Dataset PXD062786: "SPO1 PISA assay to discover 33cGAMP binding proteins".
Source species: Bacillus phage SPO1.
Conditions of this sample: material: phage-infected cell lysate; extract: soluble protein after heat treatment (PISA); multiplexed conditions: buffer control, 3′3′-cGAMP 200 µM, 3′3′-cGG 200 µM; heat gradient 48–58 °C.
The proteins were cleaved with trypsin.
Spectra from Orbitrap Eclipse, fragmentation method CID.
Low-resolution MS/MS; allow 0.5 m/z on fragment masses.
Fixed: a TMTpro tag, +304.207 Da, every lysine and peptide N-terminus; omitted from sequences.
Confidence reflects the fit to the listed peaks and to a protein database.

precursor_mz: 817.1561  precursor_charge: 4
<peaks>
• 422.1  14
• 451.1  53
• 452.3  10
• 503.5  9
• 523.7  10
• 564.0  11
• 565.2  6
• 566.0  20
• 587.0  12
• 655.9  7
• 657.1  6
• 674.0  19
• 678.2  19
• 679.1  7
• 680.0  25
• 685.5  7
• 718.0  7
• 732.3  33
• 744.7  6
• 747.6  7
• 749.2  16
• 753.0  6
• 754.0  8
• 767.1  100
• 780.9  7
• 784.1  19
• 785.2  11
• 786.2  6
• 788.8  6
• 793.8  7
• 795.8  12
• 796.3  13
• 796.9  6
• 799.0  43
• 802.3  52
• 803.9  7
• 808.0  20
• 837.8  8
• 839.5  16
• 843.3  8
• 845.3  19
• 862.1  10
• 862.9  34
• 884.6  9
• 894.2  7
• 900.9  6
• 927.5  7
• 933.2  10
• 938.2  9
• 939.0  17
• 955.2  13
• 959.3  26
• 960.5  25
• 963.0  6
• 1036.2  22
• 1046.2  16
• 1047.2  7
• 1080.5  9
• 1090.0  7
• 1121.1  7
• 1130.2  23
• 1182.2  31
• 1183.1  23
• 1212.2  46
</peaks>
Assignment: DAGIAPEEIDYINAHGTSTYYNDK, secure
Elemental formula: C132[13C]14H219N31[15N]4O49 | Explained intensity: 28% | Backbone bonds with an ion: 11 of 23 | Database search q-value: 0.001 | Stretches of unproven order: D1-A5, P6-E8, I9-Y11, A14-T17, S18-T19
Fragment assignments: 422.1 [y(4)²⁺]; 451.1 [y(1)]; 452.3 [y(1)+i]; 566.0 [y(2)]; 680.0 [y(3)]; 732.3 [b(5)]; 780.9 [y(11)²⁺]; 796.3 [b(12)²⁺]; 837.8 [y(12)²⁺]; 843.3 [y(4)]; 894.2 [y(13)²⁺]; 1036.2 [b(17)²⁺]; 1090.0 [y(16)²⁺]; 1130.2 [b(19)²⁺]; 1212.2 [b(20)²⁺]